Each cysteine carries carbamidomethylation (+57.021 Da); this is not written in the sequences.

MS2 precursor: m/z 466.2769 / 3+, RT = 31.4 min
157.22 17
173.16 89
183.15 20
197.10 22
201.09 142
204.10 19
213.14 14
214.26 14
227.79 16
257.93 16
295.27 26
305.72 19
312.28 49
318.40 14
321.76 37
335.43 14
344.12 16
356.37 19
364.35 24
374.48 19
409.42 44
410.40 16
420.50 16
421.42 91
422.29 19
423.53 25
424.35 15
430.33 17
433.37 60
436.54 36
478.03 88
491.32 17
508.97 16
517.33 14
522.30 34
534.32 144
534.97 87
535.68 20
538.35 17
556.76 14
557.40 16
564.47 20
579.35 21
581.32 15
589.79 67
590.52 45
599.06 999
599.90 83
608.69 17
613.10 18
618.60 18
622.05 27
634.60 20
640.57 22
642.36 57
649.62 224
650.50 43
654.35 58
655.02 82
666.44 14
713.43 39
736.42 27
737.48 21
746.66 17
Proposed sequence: VTEILKAPQNVGK
Estimated confidence: 0.99
PTMs: none
Calculated monoisotopic mass: 1395.8086 Da
Share of listed intensity explained: 57%
Backbone bonds with an ion: 7 of 12
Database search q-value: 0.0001
Measured neutral mass: 1395.809 Da
Fragment ions: 173.16 [a2+]; 201.09 [b2+]; 321.76 [y6++]; 421.42 [y8++]; 478.03 [y9++]; 534.32 [y10++]; 599.06 [y11++]; 642.36 [y6+]; 649.62 [y12++]; 713.43 [y7+]

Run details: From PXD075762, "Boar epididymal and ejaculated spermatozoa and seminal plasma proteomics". The sample is from Sus scrofa domesticus. Conditions of this sample: strain: Pietrain; material: epididymal spermatozoa; health: mature fertile; fraction: gel band 14; extract: SDS extraction, SDS-PAGE in-gel tryptic digest. Digestion of the proteins employed trypsin. Instrument and fragmentation method: LTQ Orbitrap Velos, CID. Fragment m/z values are accurate only to about 0.5.